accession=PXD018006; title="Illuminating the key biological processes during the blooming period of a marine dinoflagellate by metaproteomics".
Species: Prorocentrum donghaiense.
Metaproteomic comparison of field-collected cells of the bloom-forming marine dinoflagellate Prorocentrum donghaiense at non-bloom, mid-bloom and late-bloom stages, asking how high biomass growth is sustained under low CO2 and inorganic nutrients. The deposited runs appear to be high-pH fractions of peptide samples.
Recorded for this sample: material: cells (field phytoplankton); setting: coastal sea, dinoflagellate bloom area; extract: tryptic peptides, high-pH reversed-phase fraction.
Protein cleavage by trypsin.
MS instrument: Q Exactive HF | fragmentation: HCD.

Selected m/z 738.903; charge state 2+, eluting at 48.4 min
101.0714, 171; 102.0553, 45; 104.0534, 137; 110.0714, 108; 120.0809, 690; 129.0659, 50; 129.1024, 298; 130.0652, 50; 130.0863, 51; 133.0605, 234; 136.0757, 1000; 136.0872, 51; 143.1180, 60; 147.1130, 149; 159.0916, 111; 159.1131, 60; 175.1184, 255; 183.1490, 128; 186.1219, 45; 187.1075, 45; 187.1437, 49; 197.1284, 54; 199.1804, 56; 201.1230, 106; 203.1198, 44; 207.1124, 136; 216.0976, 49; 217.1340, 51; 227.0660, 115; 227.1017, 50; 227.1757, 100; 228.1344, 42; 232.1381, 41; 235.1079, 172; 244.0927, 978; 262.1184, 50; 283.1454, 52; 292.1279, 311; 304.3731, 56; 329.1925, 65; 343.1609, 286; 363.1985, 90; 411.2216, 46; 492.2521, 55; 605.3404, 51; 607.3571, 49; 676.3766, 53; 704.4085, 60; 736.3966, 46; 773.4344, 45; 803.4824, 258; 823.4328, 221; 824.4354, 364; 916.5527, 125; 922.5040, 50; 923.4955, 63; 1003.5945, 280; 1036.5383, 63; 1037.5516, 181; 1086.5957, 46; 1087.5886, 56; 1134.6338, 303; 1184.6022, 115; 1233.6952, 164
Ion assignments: 175.1184 y1+; 329.1925 y3+; 492.2521 y4+; 605.3404 y5+; 704.4085 y6+; 803.4824 y7+; 916.5527 y8+; 1003.5945 y9+; 1134.6338 y10+; 1233.6952 y11+; 244.0927 b2+; 343.1609 b3+; 227.0660 b2-NH3+; 216.0976 a2+; 201.1230 int. SL; 228.1344 int. QV; 101.0714 imm Q; 104.0534 imm M; 136.0757 imm Y
Peptide candidates:
1. DQVMSLVVLYGPR	fairly high
Elemental formula: C66H109N17O19S; Bond coverage: 10 of 12; Observed mass: 1475.791 Da; Stretches of unproven order: D1-Q2, G11-P12